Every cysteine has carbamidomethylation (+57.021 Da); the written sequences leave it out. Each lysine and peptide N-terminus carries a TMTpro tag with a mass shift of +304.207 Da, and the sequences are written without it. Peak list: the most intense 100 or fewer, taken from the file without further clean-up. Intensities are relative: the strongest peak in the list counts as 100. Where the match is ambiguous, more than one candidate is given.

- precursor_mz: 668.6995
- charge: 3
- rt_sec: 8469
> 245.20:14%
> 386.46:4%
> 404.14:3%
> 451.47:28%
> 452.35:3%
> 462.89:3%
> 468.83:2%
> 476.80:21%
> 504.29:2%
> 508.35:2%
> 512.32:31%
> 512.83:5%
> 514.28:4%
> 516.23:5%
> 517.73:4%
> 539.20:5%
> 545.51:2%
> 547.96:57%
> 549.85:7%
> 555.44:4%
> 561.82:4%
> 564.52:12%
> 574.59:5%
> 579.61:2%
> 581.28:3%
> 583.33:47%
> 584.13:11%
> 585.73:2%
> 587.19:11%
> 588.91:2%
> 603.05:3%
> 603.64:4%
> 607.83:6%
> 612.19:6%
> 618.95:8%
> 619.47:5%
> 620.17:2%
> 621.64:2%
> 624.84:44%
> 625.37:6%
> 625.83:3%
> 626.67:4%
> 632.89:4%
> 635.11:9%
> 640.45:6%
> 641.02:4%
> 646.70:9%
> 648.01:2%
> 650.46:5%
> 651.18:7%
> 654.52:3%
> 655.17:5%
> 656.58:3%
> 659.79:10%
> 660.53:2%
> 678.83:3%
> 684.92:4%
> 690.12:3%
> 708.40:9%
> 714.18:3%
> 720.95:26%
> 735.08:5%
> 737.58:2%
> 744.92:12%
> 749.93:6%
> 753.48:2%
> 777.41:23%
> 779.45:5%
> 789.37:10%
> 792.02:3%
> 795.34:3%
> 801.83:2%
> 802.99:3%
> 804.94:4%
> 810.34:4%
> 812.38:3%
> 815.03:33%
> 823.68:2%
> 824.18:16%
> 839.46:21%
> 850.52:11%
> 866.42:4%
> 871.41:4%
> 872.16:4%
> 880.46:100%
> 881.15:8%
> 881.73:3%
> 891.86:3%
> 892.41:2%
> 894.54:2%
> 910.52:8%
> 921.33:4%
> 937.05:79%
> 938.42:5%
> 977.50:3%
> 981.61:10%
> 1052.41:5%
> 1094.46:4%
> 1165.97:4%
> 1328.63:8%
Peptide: VGLTNYAAAYCTGLLL
P(correct): 0.90
Modifications: only the fixed ones
Theoretical neutral mass: 2003.0722 Da
Precursor error: +2.2 ppm
Bond coverage: 10 of 15
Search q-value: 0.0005
Measured neutral mass: 2003.077 Da
Cleavage: one end was not made by the enzyme
Order taken from the database: V1-N5, T12-G13
Peaks accounted for: y2 = 245.20; b6^2+ = 476.80; b7^2+ = 512.32; y5 = 516.23; b8^2+ = 547.96; b9^2+ = 583.33; b11^2+ = 744.92; b5 = 789.37; b13-18^2+ = 815.03; b13^2+ = 824.18; y7 = 839.46; b14^2+ = 880.46; y8 = 910.52; b15^2+ = 937.05; y9 = 981.61; y10 = 1052.41; b10 = 1328.63

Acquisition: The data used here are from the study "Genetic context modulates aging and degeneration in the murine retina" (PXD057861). Sample origin: Mus musculus. Sample details: material: retina; mixed conditions: nine mouse strains at 4, 12 and 18 months, both sexes, plus pooled carrier channel. Digest: trypsin. Spectra from Orbitrap Eclipse, fragmentation method CID. Fragment tolerance: 0.5 m/z.